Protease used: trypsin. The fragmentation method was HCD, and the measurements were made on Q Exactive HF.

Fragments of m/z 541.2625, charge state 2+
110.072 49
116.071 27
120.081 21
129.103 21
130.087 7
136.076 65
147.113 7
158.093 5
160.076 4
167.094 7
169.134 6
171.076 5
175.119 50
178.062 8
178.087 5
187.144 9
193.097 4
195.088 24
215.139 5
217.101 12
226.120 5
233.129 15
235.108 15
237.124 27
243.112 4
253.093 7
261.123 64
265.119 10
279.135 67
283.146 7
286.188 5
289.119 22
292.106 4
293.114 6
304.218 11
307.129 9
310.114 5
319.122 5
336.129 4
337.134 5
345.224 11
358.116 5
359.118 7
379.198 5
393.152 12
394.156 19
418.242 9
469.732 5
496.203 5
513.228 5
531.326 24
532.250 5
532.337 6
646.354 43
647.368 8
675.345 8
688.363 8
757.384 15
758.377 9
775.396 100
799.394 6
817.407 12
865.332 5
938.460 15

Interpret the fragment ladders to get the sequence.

The neutral mass is 1080.510 Da for the 2+ precursor at m/z 541.2625.

y ladder, starting at 19.018 for water plus a proton, read from the C-terminus:
y1 175.119: +156.101 = R
y3 418.242: +243.123 = possibly D + K, or R + S (order not shown)
y4 531.326: +113.084 = L/I
y5 646.354: +115.028 = D
y6 775.396: +129.042 = E
y7 938.460: +163.064 = Y
Last y -> MH+ (whole peptide): 143.06 = T with the terminal +42.01

Partial sequence: (ac)-TYEDL<gap 243.123>R. L is written for L/I.

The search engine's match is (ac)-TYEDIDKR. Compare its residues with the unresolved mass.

243.123 = DK (calculated 243.122)
Whole peptide: calculated 1080.509 Da, measured 1080.510.

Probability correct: 0.85
Peak labels:
mz,ion
116.071,a1
136.076,immonium Y
158.093,y1-NH3
175.119,y1
265.119,int(YE-CO)
279.135,a2
286.188,y2-NH3
289.119,b2-H2O
293.114,int(YE)
307.129,b2
379.198,y6-H2O++
418.242,y3
469.732,y7++
531.326,y4
646.354,y5
757.384,y6-H2O
775.396,y6
938.460,y7